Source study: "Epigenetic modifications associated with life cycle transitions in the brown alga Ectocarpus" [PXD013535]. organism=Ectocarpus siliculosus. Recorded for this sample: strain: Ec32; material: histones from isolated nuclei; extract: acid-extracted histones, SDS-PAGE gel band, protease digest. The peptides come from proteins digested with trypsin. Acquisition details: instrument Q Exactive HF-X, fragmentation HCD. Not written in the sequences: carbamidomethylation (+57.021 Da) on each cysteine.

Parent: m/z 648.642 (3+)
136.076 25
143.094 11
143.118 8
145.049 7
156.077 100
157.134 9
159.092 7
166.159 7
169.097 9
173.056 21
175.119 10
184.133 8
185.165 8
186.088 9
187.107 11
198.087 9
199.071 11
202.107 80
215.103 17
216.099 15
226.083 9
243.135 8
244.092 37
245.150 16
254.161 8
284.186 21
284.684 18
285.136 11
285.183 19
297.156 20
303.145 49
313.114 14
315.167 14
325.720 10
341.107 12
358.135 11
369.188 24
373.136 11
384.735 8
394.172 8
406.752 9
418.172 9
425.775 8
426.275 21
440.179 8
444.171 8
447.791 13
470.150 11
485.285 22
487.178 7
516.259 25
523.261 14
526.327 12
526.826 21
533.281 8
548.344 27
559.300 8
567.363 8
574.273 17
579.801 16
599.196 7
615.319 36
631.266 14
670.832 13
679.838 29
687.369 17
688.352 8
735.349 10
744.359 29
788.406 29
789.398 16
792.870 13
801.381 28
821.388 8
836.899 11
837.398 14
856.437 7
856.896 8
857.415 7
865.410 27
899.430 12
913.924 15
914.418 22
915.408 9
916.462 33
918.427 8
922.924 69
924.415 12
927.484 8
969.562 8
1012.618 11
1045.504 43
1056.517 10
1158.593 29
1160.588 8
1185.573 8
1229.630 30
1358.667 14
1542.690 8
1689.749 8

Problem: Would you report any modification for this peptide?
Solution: Yes, namely deamidation on N2.

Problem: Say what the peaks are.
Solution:
- y1, 156.077
- y16(2+), 922.924
- y2, 303.145
- y8, 1045.504
- int NE, 244.092
- y10(2+), 615.319
- y7, 916.462
- y10, 1229.630
- y11(2+), 679.838
- y12(2+), 744.359
- y9, 1158.593
- y6, 788.406
- y13(2+), 801.381
- y15(2+), 865.410
- y16-NH3(2+), 914.418
- int N(deam)G, 173.056
- y4, 574.273
- b2, 215.103
- y9(2+), 579.801
- y16-H2O(2+), 913.924
- int NE-CO, 216.099
- y8(2+), 523.261
- y14(2+) isotope, 837.398
- y11, 1358.667
- y13-NH3(2+), 792.870
- y11-H2O(2+), 670.832
- y7-NH3, 899.430
- y14(2+), 836.899
- y2-H2O, 285.136
- a2, 187.107
- int N(deam)GAN, 358.135
- int NEE, 373.136
- y12-H2O(2+), 735.349
- y3, 418.172
- int NE-H2O, 226.083
- int AN, 186.088
- b5-NH3, 440.179
- int ANEE, 444.171
- int LE, 243.135
- b15(2+), 821.388
- y15-NH3(2+), 856.896

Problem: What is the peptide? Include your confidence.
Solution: VN(deam)GANEEALEQTLRDFH - secure, 99%

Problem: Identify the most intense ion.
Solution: m/z 156.077 is labelled y1, which refers to the last residue (H), charge 1+.

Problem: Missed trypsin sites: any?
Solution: The enzyme failed to cut after R14, giving a count of 1.

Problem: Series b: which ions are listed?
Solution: b2 and b15.

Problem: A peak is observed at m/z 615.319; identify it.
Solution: m/z 615.319 is assigned as y10(2+), that is, the last 10 residues (ALEQTLRDFH), charge 2+.